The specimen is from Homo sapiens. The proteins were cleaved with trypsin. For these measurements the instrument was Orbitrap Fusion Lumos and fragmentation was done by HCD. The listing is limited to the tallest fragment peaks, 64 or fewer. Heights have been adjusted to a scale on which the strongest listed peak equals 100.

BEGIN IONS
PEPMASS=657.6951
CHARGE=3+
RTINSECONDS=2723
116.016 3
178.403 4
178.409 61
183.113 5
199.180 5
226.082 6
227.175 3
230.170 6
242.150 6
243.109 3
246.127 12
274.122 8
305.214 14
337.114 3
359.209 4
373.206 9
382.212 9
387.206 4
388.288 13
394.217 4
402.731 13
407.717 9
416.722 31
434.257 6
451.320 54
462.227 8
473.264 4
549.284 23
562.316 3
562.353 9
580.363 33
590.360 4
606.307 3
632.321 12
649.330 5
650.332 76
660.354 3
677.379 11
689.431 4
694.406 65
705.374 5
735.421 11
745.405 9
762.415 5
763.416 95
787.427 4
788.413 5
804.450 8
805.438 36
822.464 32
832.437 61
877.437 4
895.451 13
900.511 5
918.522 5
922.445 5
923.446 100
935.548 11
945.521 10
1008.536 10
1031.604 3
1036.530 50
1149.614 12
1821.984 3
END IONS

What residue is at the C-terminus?
K = lysine.

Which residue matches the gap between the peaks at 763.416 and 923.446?
A gap of 160.030 fits cysteine (C) with carbamidomethylation, residue mass 160.031.

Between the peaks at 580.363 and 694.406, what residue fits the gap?
Difference 114.043, in line with asparagine (N) (residue mass 114.043).

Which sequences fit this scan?
[TMTpro]-EDTIC[Carbamidomethyl]LLQNEK[TMTpro]
Probability correct: 0.99

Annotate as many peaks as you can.
y1 +K[TMTpro] 451.32; y2 +E 580.36; y3 +N 694.41; y4 +Q 822.46; y5 +L 935.55; b1 +[TMTpro]-E 434.26; b2 +D 549.28; b3 +T 650.33; b4 +I 763.42; b5 +C[Carbamidomethyl] 923.45; b6 +L 1036.53; b7 +L 1149.61; y2-H2O 562.35; y3-NH3 677.38; y4-H2O 804.45; y4-NH3 805.44; y4-H2O++ 402.73; y5-NH3 918.52; y6-NH3 1031.60; b3-H2O 632.32; b4-H2O 745.41; a4 735.42; a5 895.45; a6 1008.54; internal-LL-CO 199.18; internal-LL 227.18; internal-LQ 242.15; internal-QN 243.11; internal-IC[Carbamidomethyl]-CO 246.13; internal-IC[Carbamidomethyl] 274.12; internal-IC[Carbamidomethyl]L 387.21; whole tag 305.21

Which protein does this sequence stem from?
Golgin subfamily A member 3 (GOLGA3, Q08378), residues 765 to 775.

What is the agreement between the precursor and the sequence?
Using the theoretical m/z of 657.6953, one obtains an error of -0.3 ppm.

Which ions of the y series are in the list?
y1, y2, y3, y4 and y5.